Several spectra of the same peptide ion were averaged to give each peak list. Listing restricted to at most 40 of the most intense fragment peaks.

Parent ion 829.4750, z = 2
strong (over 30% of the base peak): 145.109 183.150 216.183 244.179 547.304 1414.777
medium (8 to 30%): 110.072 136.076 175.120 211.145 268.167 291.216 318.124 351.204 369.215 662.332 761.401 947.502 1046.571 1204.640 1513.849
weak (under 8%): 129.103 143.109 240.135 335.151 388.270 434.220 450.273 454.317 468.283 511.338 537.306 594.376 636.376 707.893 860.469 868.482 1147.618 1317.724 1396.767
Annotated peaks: 145.11 = cleaved tag | 1414.78 = y13 | 547.30 = y4 | 216.18 = a1 | 183.15 = int(PI-CO) | 244.18 = b1 | 1204.64 = y11 | 947.50 = y8 | 175.12 = y1 | 211.15 = int(PI) | 1046.57 = y9 | 761.40 = y6 | 268.17 = int(PIG) | 662.33 = y5 | 369.22 = int(PIGT) | 318.12 = y2-NH3 | 1147.62 = y10 | 454.32 = b3 | 1317.72 = y12 | 860.47 = y7 | 1396.77 = y13-H2O | 335.15 = y2 | 434.22 = y3 | 468.28 = int(PIGTV) | 594.38 = b5-H2O | 707.89 = y13^2 | 511.34 = b4
Proposed sequence: [iTRAQ4plex]-VPIGTVSVVDLVC[Carbamidomethyl]R 0.99
PTMs: an iTRAQ 4-plex tag on the N-terminus and carbamidomethylation on C13 | Elemental formula: C70[13C]3H128N19[15N]O21S | Stretches of unproven order: none

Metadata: Taxonomy: Plasmodium falciparum. Fragmentation type: HCD.